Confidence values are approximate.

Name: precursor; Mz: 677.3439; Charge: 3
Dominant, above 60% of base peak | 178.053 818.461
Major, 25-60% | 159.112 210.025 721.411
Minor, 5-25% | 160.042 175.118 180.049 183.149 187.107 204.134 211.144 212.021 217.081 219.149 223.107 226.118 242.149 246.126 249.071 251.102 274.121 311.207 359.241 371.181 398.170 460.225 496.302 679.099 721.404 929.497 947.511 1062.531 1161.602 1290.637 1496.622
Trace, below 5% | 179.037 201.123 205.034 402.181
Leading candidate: AGPLC[+57.0215]LQEVDEPPQHALR (almost certain)
Mods: carbamidomethylation on C5; Elemental formula: C87H140N26O28S; Monoisotopic mass: 2029.0051 Da; Precursor mass error: +2.3 ppm; Share of listed intensity explained: 39%; From protein: Phosphatidylethanolamine-binding protein 1 (Pebp1, P70296); Position in protein: 9-26; Species: Mus musculus; Specificity: one end was not made by the enzyme
Peak labels: 818.461 [y7] | 721.411 [y6] | 1062.531 [y9] | 929.497 [y8-H2O] | 226.118 [b3] | 947.511 [y8] | 496.302 [y4] | 1161.602 [y10] | 175.118 [y1] | 1290.637 [y11] | 359.241 [y3] | 402.181 [int(C[+57.0215]LQ)]

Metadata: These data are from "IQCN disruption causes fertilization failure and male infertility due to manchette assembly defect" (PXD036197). Species: Mus musculus. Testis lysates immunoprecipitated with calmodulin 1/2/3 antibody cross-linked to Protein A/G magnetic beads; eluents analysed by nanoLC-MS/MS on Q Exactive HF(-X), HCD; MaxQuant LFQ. The sample: strain: C57BL/6J; material: testis; time: 8 weeks of age; extract: calmodulin immunoprecipitation eluate. Cleavage enzyme: trypsin. Recorded on Q Exactive HF. Charge deconvolution was applied to those fragments whose charge was readable.